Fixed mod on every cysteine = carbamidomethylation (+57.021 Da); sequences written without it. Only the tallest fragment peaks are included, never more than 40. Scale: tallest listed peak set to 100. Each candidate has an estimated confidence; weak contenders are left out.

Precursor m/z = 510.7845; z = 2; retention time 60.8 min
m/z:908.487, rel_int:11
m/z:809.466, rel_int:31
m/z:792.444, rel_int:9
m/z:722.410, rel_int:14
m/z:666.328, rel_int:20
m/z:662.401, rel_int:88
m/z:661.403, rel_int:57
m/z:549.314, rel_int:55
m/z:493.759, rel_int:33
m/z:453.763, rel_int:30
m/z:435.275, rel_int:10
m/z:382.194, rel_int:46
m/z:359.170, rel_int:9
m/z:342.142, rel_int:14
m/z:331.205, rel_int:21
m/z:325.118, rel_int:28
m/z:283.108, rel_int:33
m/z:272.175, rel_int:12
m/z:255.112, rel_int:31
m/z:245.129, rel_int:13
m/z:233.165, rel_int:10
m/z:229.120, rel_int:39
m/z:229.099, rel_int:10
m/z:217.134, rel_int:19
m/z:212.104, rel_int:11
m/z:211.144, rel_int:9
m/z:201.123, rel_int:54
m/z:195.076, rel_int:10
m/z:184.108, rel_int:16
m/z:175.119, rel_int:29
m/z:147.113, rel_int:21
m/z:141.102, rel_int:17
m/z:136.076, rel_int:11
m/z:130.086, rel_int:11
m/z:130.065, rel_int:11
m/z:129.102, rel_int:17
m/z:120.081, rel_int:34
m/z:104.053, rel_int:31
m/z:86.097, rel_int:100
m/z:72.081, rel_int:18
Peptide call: NPFLNFLR - near certain, 99%
Modifications: none
Formula: C49H73N13O11
Precursor mass error: -0.8 ppm
Explained intensity: 46%
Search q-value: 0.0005
Observed mass: 1019.554 Da
Matched peaks:
m/z:908.487, rel_int:11, assignment:?
m/z:809.466, rel_int:31, assignment:y6
m/z:792.444, rel_int:9, assignment:y6-NH3
m/z:722.410, rel_int:14, assignment:?
m/z:666.328, rel_int:20, assignment:?
m/z:662.401, rel_int:88, assignment:y5
m/z:661.403, rel_int:57, assignment:?
m/z:549.314, rel_int:55, assignment:y4
m/z:493.759, rel_int:33, assignment:?
m/z:453.763, rel_int:30, assignment:y7(2+)
m/z:435.275, rel_int:10, assignment:y3
m/z:382.194, rel_int:46, assignment:?
m/z:359.170, rel_int:9, assignment:b3
m/z:342.142, rel_int:14, assignment:b3-NH3
m/z:331.205, rel_int:21, assignment:?
m/z:325.118, rel_int:28, assignment:?
m/z:283.108, rel_int:33, assignment:?
m/z:272.175, rel_int:12, assignment:?
m/z:255.112, rel_int:31, assignment:?
m/z:245.129, rel_int:13, assignment:int PF
m/z:233.165, rel_int:10, assignment:?
m/z:229.120, rel_int:39, assignment:?
m/z:229.099, rel_int:10, assignment:?
m/z:217.134, rel_int:19, assignment:int PF-CO
m/z:212.104, rel_int:11, assignment:b2
m/z:211.144, rel_int:9, assignment:?
m/z:201.123, rel_int:54, assignment:?
m/z:195.076, rel_int:10, assignment:b2-NH3
m/z:184.108, rel_int:16, assignment:a2
m/z:175.119, rel_int:29, assignment:y1
m/z:147.113, rel_int:21, assignment:?
m/z:141.102, rel_int:17, assignment:?
m/z:136.076, rel_int:11, assignment:?
m/z:130.086, rel_int:11, assignment:?
m/z:130.065, rel_int:11, assignment:?
m/z:129.102, rel_int:17, assignment:?
m/z:120.081, rel_int:34, assignment:immonium F
m/z:104.053, rel_int:31, assignment:?
m/z:86.097, rel_int:100, assignment:immonium L/I
m/z:72.081, rel_int:18, assignment:?

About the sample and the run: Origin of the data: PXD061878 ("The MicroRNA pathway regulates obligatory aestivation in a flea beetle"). Sample origin: Psylliodes chrysocephalus. Conditions of this sample: material: whole body, adult females (pool of 4). Proteolysis was carried out with trypsin. Instrument: Q Exactive (fragmentation by HCD).